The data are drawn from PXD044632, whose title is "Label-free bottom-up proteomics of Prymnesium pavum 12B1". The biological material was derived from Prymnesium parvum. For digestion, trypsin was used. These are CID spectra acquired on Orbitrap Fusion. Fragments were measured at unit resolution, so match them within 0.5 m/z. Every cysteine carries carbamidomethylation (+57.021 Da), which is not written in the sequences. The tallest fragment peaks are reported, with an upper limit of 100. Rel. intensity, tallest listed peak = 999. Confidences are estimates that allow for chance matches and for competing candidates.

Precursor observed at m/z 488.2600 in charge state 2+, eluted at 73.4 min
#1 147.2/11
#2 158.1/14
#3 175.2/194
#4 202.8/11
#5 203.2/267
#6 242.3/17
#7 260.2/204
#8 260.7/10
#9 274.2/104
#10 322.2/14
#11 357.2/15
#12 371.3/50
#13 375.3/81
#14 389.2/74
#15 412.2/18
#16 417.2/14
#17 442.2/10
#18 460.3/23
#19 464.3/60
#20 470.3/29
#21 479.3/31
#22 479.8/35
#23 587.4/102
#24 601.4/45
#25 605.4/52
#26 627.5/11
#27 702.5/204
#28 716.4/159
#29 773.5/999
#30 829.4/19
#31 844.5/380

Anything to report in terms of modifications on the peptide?
Modifications to report: none.

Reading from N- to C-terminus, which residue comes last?
Lysine (K)

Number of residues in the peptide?
It contains 9 residues.

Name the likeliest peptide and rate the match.
MAADVLDLK (secure)

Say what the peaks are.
[(175.2, "a2"), (203.2, "b2"), (260.2, "y2"), (274.2, "b3"), (371.3, "b4-H2O"), (375.3, "y3"), (389.2, "b4"), (460.3, "a5"), (479.3, "precursor-H2O^2"), (587.4, "y5"), (601.4, "b6"), (702.5, "y6"), (716.4, "b7"), (773.5, "y7"), (829.4, "b8"), (844.5, "y8")]

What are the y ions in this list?
y2, y3, y5, y6, y7 and y8.